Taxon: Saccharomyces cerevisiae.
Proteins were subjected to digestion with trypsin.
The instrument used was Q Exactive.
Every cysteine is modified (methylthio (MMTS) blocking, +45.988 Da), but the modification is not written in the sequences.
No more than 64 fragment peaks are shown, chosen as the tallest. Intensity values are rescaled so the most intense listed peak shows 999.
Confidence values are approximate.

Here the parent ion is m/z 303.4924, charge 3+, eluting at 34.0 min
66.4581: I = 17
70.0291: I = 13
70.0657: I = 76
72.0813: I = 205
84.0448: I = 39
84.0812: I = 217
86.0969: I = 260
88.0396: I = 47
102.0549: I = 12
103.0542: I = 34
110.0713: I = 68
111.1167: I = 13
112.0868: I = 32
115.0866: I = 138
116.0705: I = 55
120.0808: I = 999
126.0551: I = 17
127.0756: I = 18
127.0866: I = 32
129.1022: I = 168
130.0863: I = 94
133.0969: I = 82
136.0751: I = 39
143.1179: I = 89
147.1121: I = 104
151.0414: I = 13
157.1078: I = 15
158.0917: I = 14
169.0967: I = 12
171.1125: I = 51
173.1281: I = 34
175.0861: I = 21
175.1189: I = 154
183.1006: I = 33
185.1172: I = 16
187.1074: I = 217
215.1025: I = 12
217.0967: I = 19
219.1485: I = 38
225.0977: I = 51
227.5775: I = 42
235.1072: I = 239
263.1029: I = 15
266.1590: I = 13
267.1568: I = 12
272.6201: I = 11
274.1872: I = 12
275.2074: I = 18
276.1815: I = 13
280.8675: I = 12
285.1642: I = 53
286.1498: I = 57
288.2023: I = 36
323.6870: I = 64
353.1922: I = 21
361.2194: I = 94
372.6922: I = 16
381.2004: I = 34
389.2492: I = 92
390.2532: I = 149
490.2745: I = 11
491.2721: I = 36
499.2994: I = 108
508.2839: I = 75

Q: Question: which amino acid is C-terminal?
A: K, lysine.

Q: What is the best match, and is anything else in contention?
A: FDFSHKK
How sure: 0.95
Also possible: none

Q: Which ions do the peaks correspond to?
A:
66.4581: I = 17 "unknown"
70.0291: I = 13 "unknown"
70.0657: I = 76 "unknown"
72.0813: I = 205 "unknown"
84.0448: I = 39 "unknown"
84.0812: I = 217 "Imm-K-NH3"
86.0969: I = 260 "unknown"
88.0396: I = 47 "Imm-D"
102.0549: I = 12 "unknown"
103.0542: I = 34 "unknown"
110.0713: I = 68 "Imm-H"
111.1167: I = 13 "unknown"
112.0868: I = 32 "unknown"
115.0866: I = 138 "unknown"
116.0705: I = 55 "unknown"
120.0808: I = 999 "Imm-F"
126.0551: I = 17 "unknown"
127.0756: I = 18 "unknown"
127.0866: I = 32 "unknown"
129.1022: I = 168 "y1-H2O"
130.0863: I = 94 "y1-NH3"
133.0969: I = 82 "unknown"
136.0751: I = 39 "unknown"
143.1179: I = 89 "unknown"
147.1121: I = 104 "y1"
151.0414: I = 13 "unknown"
157.1078: I = 15 "unknown"
158.0917: I = 14 "unknown"
169.0967: I = 12 "unknown"
171.1125: I = 51 "unknown"
173.1281: I = 34 "unknown"
175.0861: I = 21 "unknown"
175.1189: I = 154 "unknown"
183.1006: I = 33 "unknown"
185.1172: I = 16 "unknown"
187.1074: I = 217 "unknown"
215.1025: I = 12 "unknown"
217.0967: I = 19 "unknown"
219.1485: I = 38 "unknown"
225.0977: I = 51 "unknown"
227.5775: I = 42 "unknown"
235.1072: I = 239 "a2"
263.1029: I = 15 "b2"
266.1590: I = 13 "unknown"
267.1568: I = 12 "unknown"
272.6201: I = 11 "unknown"
274.1872: I = 12 "unknown"
275.2074: I = 18 "y2"
276.1815: I = 13 "unknown"
280.8675: I = 12 "unknown"
285.1642: I = 53 "unknown"
286.1498: I = 57 "unknown"
288.2023: I = 36 "unknown"
323.6870: I = 64 "y5^2"
353.1922: I = 21 "internal-SHK"
361.2194: I = 94 "unknown"
372.6922: I = 16 "unknown"
381.2004: I = 34 "y6^2"
389.2492: I = 92 "unknown"
390.2532: I = 149 "unknown"
490.2745: I = 11 "unknown"
491.2721: I = 36 "unknown"
499.2994: I = 108 "y4"
508.2839: I = 75 "unknown"

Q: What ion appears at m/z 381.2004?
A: m/z 381.2004 is y6^2: the last 6 residues (DFSHKK), charge 2+.

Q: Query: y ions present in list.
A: y1, y2, y4, y5 and y6.

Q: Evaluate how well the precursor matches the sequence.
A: The mass error is +0.2 ppm, as the calculated m/z is 303.4923.

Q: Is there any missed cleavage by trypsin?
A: The chain stayed uncut after K6, which makes 1.